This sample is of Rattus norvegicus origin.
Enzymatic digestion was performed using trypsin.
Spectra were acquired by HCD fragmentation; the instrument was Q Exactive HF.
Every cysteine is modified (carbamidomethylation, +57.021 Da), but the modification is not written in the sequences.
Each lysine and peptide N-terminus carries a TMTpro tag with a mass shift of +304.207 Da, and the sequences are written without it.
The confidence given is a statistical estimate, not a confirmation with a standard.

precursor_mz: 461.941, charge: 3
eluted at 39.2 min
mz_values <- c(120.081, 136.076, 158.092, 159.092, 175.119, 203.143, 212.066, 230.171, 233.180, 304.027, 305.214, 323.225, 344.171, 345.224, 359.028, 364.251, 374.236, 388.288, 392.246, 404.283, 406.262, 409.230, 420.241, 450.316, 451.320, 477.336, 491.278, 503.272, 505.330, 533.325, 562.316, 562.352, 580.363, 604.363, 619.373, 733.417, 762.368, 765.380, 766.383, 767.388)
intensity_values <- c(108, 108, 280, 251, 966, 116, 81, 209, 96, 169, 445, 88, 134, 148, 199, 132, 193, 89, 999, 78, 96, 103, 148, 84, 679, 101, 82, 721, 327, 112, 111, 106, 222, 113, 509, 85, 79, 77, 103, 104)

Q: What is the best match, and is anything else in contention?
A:
  SINNAEK [0.99]

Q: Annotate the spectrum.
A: 305.214 tag ion | 364.251 a1 | 392.246 b1 | 451.320 y1 | 477.336 a2 | 505.330 b2 | 562.352 y2-H2O | 580.363 y2 | 619.373 b3 | 733.417 b4

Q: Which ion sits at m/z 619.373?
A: You are looking at b3 at m/z 619.373, which corresponds to the first 3 residues (SIN), charge 1+.

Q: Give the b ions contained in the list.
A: b1, b2, b3 and b4.